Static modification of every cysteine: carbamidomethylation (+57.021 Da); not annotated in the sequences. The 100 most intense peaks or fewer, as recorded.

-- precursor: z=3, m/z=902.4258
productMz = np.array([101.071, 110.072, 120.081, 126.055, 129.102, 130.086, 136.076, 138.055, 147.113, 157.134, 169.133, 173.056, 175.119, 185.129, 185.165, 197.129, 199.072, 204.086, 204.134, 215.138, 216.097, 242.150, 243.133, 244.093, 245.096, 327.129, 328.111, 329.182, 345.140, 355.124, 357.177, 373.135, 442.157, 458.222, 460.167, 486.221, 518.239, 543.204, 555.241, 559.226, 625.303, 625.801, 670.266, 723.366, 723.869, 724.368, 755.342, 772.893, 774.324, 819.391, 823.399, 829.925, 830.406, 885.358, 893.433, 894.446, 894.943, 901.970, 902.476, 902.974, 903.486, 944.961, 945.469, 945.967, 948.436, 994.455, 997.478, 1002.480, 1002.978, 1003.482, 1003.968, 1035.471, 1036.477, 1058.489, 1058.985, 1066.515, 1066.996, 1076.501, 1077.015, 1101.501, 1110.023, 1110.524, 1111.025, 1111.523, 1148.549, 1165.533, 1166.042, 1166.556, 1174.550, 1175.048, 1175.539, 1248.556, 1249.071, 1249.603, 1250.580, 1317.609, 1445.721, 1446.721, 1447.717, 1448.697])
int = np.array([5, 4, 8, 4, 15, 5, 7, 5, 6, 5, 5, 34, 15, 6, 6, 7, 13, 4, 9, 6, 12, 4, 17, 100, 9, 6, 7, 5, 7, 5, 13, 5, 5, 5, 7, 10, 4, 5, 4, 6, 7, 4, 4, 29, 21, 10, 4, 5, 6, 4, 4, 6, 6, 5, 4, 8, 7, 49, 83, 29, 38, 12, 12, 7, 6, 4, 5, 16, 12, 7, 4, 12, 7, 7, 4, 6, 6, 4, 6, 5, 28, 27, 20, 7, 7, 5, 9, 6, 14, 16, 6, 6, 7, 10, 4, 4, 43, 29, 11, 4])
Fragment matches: immonium Q 101.071, y(1)-H2O 129.102, y(1)-NH3 130.086, y(1) 147.113, internal AL-CO 157.134, internal VP-CO 169.133, b(2) 173.056, internal AL 185.129, internal VP 197.129, y(2) 204.134, internal TL 215.138, a(3) 216.097, internal GAL 242.150, internal LE 243.133, b(3) 244.093, b(3) isotope 245.096, internal ESQ-H2O 327.129, a(4) 329.182, internal ESQ 345.140, internal EEN-H2O 355.124, b(4) 357.177, internal EEN 373.135, a(5) 458.222, internal ESQD 460.167, b(5) 486.221, y(9)^2 518.239, b(6)-H2O 555.241, y(11)^2 625.303, y(11)^2 isotope 625.801, y(13)^2 723.366, y(13)^2 isotope 723.869, y(13)^2 2nd isotope 724.368, y(14)^2 772.893, y(7) 819.391, y(15)^2 829.925, y(16)^2 894.446, y(16)^2 isotope 894.943, y(17)^2 944.961, y(17)^2 isotope 945.469, y(17)^2 2nd isotope 945.967, y(8) 948.436, y(18)^2 1002.480, y(18)^2 isotope 1002.978, y(18)^2 2nd isotope 1003.482, y(9) 1035.471, y(9) isotope 1036.477, y(19)^2 1066.515, y(20)^2 1110.023, y(20)^2 isotope 1110.524, y(20)^2 2nd isotope 1111.025, y(20)^2 3rd isotope 1111.523, y(10) 1148.549, y(21)-H2O^2 1165.533, y(21)-NH3^2 1166.042, y(21)^2 1174.550, y(21)^2 isotope 1175.048, y(21)^2 2nd isotope 1175.539, y(11) 1249.603, y(13) 1445.721, y(13) isotope 1446.721, y(13) 2nd isotope 1447.717
Assignment: DGALESQDTENVPVTLSEENRSEGK isolated at M+1 (prob. 90%)
Mods: none
Calculated mass: 2703.2471 Da
Bonds covered: 18 of 24
Observed mass: 2704.256 Da (M+1 peak)

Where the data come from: Taxon: Homo sapiens. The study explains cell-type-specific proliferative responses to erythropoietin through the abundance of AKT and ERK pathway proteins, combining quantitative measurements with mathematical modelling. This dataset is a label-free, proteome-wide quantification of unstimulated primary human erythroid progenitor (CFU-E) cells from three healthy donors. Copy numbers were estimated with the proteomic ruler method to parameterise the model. The sample: strain: primary erythroid progenitor (CFU-E) cells; material: whole cell lysate; clinical group: healthy donor; treatment: unstimulated, growth factor deprived; method: label-free LC-MS/MS, Q Exactive. Proteins were digested with trypsin. Fragmentation type: HCD.